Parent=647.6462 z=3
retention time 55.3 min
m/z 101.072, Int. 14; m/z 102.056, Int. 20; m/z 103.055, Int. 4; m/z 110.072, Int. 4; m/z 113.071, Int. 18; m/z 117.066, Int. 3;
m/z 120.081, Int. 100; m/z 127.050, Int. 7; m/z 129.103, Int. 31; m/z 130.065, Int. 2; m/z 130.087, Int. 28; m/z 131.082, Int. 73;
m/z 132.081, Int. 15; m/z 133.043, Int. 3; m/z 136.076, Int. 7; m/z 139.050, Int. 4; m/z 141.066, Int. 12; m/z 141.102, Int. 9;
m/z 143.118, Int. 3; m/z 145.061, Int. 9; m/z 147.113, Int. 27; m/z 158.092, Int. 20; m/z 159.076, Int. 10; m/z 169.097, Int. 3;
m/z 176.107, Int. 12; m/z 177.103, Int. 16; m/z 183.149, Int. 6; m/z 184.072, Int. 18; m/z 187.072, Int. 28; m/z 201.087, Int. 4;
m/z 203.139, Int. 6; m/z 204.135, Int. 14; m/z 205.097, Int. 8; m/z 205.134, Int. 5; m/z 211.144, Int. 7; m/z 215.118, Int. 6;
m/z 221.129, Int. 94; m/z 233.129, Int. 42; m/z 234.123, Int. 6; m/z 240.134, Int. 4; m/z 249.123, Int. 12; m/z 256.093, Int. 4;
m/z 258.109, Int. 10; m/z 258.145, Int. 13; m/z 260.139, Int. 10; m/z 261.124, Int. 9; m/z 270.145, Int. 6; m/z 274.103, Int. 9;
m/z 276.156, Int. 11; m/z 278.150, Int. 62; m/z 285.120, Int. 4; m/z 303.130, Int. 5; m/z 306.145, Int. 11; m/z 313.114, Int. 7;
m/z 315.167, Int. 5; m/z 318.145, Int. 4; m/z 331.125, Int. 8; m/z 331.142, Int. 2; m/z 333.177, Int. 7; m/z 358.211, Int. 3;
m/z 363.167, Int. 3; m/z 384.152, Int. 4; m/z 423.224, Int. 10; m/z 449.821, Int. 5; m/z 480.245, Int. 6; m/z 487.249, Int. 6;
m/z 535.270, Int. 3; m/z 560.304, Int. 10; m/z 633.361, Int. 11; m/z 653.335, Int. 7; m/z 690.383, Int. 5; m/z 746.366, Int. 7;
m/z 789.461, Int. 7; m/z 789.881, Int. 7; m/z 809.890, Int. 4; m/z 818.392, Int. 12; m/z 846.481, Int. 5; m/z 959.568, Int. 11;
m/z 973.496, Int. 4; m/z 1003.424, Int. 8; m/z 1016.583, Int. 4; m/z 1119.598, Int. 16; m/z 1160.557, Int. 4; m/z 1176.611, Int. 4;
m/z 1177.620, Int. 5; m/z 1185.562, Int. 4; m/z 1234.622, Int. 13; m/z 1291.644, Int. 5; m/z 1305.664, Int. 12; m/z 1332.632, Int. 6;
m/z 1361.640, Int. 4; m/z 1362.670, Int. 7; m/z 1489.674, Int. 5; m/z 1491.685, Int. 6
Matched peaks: {"102.06": "E immonium", "117.07": "internal GS-CO", "120.08": "F immonium", "127.05": "internal GS-H2O", "129.10": "y1-H2O", "130.09": "y1-NH3", "131.08": "a1", "133.04": "C(cam) immonium", "145.06": "internal GS", "147.11": "y1", "159.08": "b1", "177.10": "internal FG-CO", "183.15": "internal PL-CO", "187.07": "internal GE", "201.09": "internal EA", "205.10": "internal FG", "211.14": "internal PL", "256.09": "internal SGE-H2O", "258.11": "internal GEA", "258.15": "y2-H2O", "274.10": "internal SGE", "276.16": "y2", "278.15": "a2", "306.15": "b2", "331.13": "internal GSGE", "331.14": "internal C(cam)GL", "358.21": "internal PLF", "363.17": "b3", "423.22": "y3", "560.30": "y9^2", "633.36": "y5", "653.34": "y11^2", "746.37": "y13^2", "789.46": "y6", "789.88": "y14^2", "818.39": "y15^2", "959.57": "y8", "1119.60": "y9", "1234.62": "y10", "1305.66": "y11"}
Suggested sequence: (cam)-TFGSGEADC(cam)GLRPLFEK (0.85)
Molecular formula: C84H129N23O28S
Monoisotopic mass: 1939.9098 Da
Precursor mass error: +3.6 ppm
Matched intensity: 56%
Taxon: Equus caballus
Neutral mass: 1939.917 Da
Order not shown by the fragments: G5-E6, G10-L11, P13-L14

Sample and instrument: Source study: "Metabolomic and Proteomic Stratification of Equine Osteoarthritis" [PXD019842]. The material is from Equus caballus. Sample details: material: synovial fluid; extract: ProteoMiner depleted. For digestion, trypsin was used. Note that the instrument was Q Exactive.